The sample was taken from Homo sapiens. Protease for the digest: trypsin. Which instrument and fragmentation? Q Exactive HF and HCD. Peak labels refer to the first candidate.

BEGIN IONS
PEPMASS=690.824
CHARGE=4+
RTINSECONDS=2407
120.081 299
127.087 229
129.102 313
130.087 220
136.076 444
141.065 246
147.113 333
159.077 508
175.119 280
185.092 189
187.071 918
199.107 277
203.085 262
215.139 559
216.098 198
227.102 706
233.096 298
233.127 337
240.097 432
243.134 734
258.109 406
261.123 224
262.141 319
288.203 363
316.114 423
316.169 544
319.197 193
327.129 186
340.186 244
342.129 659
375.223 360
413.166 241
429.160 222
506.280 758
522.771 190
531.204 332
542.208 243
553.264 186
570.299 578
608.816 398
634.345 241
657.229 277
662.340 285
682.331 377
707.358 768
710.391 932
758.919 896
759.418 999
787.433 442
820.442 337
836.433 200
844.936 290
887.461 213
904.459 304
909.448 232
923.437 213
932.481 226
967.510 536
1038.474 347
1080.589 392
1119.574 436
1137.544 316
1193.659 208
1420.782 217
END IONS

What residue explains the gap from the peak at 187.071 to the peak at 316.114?
Measured gap 129.043 versus residue mass 129.043: a match to glutamate (E).

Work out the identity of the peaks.
147.113 = y1 +K | 319.197 = y3 +TA | 570.299 = y6 +GGH | 707.358 = y7 +H | 820.442 = y8 +I | 967.510 = y9 +F | 1080.589 = y10 +L | 710.391 = y13++ +PEL | 758.919 = y14++ +P | 506.280 = y14+++ | 787.433 = y15++ +G | 844.936 = y16++ +D | 187.071 = b2 +GE | 316.114 = b3 +E | 531.204 = b5 +QS | 129.102 = y1-H2O | 130.087 = y1-NH3 | 836.433 = y16-NH3++ | 159.077 = a2 | 185.092 = internal SP | 199.107 = internal PE-CO | 215.139 = internal EL-CO | 216.098 = internal QS | 227.102 = internal PE | 240.097 = internal EQ-H2O | 243.134 = internal EL | 258.109 = internal EQ | 340.186 = internal PEL | 342.129 = internal PED | 413.166 = internal PEDA | 429.160 = internal SPED | 542.208 = internal PEDAE | 120.081 = imm(F) | 759.418 = y14++ 13C

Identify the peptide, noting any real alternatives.
GEEQSPEDAEDGPPELLFIHGGHTAK
ID confidence: near certain
Could also be: n/a

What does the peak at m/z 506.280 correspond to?
The ion observed at m/z 506.280 is y14+++. It represents the last 14 residues (PPELLFIHGGHTAK), charge 3+.

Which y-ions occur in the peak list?
y1, y3, y6, y7, y8, y9, y10, y13, y14, y15 and y16.

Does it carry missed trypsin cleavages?
The peptide contains none.